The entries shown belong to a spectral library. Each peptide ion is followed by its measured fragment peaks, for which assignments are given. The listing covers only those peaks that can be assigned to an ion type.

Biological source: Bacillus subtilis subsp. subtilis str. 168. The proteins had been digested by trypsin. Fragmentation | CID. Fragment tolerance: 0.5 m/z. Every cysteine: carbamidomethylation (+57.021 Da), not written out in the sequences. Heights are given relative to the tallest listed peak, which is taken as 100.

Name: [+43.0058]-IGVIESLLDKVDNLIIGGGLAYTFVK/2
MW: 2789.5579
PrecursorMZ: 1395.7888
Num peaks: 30
494.44 20 y4
624.60 13 b6-H2O
640.42 11 y5-NH3
728.41 25 y6
841.66 17 y7
904.79 15 y17^2
1012.71 99 y10
1013.78 28 y10 iso1
1125.84 100 y11
1126.72 70 y11 iso1
1238.81 48 y12
1239.88 54 y23^2
1318.21 37 y25^2
1325.94 26 b12
1326.85 16 b12 iso1
1352.02 21 y13
1353.07 18 y13 iso1
1466.02 62 y14
1581.06 39 y15
1582.10 13 y15 iso1
1649.08 16 b15-NH3
1666.16 43 b15
1680.11 63 y16
1681.19 60 y16 iso1
1761.27 20 b16-H2O
1790.09 15 y17-H2O
1808.22 46 y17
1809.27 38 y17 iso1
1923.32 44 y18
1924.44 23 y18 iso1
Probability correct: 0.85

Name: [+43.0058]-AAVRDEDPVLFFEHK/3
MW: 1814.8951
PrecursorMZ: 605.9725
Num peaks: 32
284.23 5 y2
400.85 3 b7^2
410.92 22 y6^2
413.23 4 y3
441.39 3 b4
449.34 40 b8^2
498.78 6 b9^2
508.99 49 y8^2
555.45 3 b10^2
560.34 29 y4
561.37 6 y4 iso1
685.51 4 b6
707.41 65 y5
708.48 28 y5 iso1
782.38 2 b7-H2O
800.42 100 b7
801.43 36 b7 iso1
816.08 7 y13^2
820.48 76 y6
821.49 34 y6 iso1
835.44 7 b14^2
851.85 10 y14^2
897.46 15 b8
898.48 5 b8 iso1
919.58 4 y7
920.55 2 y7 iso1
996.54 45 b9
997.56 20 b9 iso1
1016.58 4 y8
1017.65 2 y8 iso1
1109.60 10 b10
1110.66 5 b10 iso1
Probability correct: 0.90